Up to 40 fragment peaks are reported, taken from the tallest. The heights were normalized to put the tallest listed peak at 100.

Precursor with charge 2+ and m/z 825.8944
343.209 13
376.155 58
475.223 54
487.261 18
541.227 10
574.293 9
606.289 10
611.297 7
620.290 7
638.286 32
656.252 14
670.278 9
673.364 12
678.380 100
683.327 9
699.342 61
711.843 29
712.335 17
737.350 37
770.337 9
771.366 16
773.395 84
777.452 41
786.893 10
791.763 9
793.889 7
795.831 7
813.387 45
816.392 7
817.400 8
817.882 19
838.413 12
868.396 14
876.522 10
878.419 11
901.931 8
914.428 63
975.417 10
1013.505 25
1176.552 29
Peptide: DLM[Oxidation]VYVTNPDGSPAR [99%]
Chemical formula: C70H111N19O25S | Calculated mass: 1649.7719 Da | Precursor mass error: +1.4 ppm | Intensity explained: 51% | Bond coverage: 9 of 14 | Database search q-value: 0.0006 | Source protein: Complement C3 (C3, Q2UVX4) | Protein positions: 370-384 | Species: Bos taurus
Ions assigned:
914.428: y9
699.342: y7
376.155: b3
475.223: b4
813.387: y8
737.350: b6
638.286: b5
711.843: y13^2+
1176.552: y11
1013.505: y10
487.261: y5
343.209: y3
838.413: b7
793.889: p-64^2+

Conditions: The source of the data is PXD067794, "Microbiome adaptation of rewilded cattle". In terms of species, the sample is from Bos taurus. Recorded for this sample: material: feces; setting: rewilded free-ranging herd, forest and coastal foraging; extract: microbial cell protein, in-gel tryptic digest. The protease used was trypsin. Spectra were acquired on timsTOF Pro.